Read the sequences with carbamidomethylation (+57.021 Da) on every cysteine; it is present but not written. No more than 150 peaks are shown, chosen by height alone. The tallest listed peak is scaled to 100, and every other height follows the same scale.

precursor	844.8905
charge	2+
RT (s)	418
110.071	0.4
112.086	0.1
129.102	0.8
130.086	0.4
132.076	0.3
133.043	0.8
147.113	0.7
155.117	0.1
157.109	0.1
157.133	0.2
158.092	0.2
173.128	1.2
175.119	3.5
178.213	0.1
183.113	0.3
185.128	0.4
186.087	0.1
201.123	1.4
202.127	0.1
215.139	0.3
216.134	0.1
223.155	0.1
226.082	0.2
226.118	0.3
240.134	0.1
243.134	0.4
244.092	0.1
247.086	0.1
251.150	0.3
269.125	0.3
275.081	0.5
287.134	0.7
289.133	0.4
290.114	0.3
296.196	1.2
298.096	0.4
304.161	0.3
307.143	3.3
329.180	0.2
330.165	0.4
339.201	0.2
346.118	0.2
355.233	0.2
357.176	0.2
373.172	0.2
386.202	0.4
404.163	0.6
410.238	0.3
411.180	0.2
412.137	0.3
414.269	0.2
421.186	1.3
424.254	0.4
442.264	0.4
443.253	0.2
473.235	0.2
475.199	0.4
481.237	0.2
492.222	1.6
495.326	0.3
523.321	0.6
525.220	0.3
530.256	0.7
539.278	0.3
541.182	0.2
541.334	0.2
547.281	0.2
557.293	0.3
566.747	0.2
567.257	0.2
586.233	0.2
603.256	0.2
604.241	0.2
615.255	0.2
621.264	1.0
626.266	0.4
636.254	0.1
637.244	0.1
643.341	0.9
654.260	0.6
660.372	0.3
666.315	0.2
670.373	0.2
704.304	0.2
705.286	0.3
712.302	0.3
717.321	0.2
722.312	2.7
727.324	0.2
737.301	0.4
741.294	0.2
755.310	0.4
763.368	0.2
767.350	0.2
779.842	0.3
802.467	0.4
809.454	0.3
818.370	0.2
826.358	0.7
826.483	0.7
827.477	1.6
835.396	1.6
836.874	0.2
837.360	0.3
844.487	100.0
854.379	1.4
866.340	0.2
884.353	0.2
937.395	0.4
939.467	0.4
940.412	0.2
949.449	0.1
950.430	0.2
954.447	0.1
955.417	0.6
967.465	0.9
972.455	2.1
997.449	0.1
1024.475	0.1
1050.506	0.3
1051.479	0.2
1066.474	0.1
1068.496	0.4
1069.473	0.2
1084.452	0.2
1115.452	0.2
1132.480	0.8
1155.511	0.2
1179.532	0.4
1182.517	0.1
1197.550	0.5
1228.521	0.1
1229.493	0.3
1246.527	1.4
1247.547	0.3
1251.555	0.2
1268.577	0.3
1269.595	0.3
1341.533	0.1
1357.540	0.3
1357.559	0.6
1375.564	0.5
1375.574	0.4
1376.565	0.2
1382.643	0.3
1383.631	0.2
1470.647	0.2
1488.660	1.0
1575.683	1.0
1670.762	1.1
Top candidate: LSLENCHLTEANCK (99%)
Mods: only the fixed ones
Error: +0.4 ppm
Intensity explained: 25%
Backbone bonds with an ion: 13 of 13
Residues whose order the peaks leave open: none
Annotated peaks: y1 +K = 147.11 | y2 +C = 307.14 | y3 +N = 421.19 | y4 +A = 492.22 | y5 +E = 621.26 | y6 +T = 722.31 | y7 +L = 835.40 | y8 +H = 972.46 | y9 +C = 1132.48 | y9 2+ = 566.75 | y10 +N = 1246.53 | y11 +E = 1375.57 | y12 +L = 1488.66 | y13 +S = 1575.68 | b2 +LS = 201.12 | b4 +LE = 443.25 | b5 +N = 557.29 | b6 +C = 717.32 | b7 +H = 854.38 | b8 +L = 967.47 | b10 +TE = 1197.55 | b12 +AN = 1382.64 | y1-H2O = 129.10 | y1-NH3 = 130.09 | y2-H2O = 289.13 | y2-NH3 = 290.11 | y3-NH3 = 404.16 | y4-NH3 = 475.20 | y5-H2O = 603.26 | y5-NH3 = 604.24 | y6-H2O = 704.30 | y6-NH3 = 705.29 | y7-NH3 = 818.37 | y8-H2O = 954.45 | y9-NH3 = 1115.45 | y10-H2O = 1228.52 | y10-NH3 = 1229.49 | y10-NH3 2+ = 615.26 | y11-H2O = 1357.56 | y12-H2O = 1470.65 | b2-H2O = 183.11 | b3-H2O = 296.20 | b5-H2O = 539.28 | b7-NH3 = 837.36 | b8-H2O = 949.45 | b8-NH3 = 950.43 | b9-H2O = 1050.51 | b9-NH3 = 1051.48 | b10-H2O = 1179.53 | b11-NH3 = 1251.56 | a2 = 173.13 | a8 = 939.47 | internal AN-CO = 158.09 | internal AN = 186.09 | internal LT = 215.14 | internal HL-CO = 223.16 | internal EN-H2O = 226.08 | internal LE = 243.13 | internal EN = 244.09 | internal NC-CO = 247.09 | internal HL = 251.15 | internal NC = 275.08 | internal CH = 298.10 | internal SLE = 330.17 | internal ANC = 346.12 | internal LEN = 357.18 | internal CHL = 411.18 | internal NCH = 412.14 | internal HLTE = 481.24 | internal NCHL = 525.22 | internal ENCH = 541.18 | Imm-H = 110.07 | Imm-C(cam) = 133.04 | b2 13C = 202.13 | y11 13C = 1376.57

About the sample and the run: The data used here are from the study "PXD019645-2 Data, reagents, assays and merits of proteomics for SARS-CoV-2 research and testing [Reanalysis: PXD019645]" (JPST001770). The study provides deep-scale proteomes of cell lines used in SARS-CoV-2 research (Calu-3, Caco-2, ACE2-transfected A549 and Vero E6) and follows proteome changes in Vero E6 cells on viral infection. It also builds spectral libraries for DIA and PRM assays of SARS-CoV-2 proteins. The protease here was trypsin. The instrument in this experiment was Orbitrap Fusion Lumos.